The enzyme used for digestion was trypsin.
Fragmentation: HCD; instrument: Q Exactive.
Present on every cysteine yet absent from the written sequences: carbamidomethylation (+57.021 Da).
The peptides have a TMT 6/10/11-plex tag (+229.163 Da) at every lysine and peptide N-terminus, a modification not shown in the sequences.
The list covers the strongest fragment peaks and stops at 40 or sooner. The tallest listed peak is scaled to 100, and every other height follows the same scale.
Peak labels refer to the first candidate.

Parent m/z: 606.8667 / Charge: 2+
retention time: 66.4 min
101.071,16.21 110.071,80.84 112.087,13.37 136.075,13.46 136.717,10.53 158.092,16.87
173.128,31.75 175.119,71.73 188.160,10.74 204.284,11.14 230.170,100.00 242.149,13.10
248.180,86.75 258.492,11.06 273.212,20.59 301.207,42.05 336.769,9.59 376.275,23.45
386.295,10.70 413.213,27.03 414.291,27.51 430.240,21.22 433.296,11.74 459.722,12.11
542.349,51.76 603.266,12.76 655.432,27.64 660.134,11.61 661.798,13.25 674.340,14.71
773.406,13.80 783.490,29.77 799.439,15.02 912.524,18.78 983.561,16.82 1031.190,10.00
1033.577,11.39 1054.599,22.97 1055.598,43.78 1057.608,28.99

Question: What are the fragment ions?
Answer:
175.12: y1 +R
430.24: y4 +PSA
799.44: y7 +QLQ
912.52: y8 +I
301.21: b1 +A
414.29: b2 +I
542.35: b3 +Q
655.43: b4 +L
783.49: b5 +Q
158.09: y1-NH3
413.21: y4-NH3
273.21: a1
386.30: a2
101.07: Imm-Q
112.09: Imm-R-NH3
230.17: cleaved tag

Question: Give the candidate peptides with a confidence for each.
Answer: AIQLQPSAR
Confidence: 0.99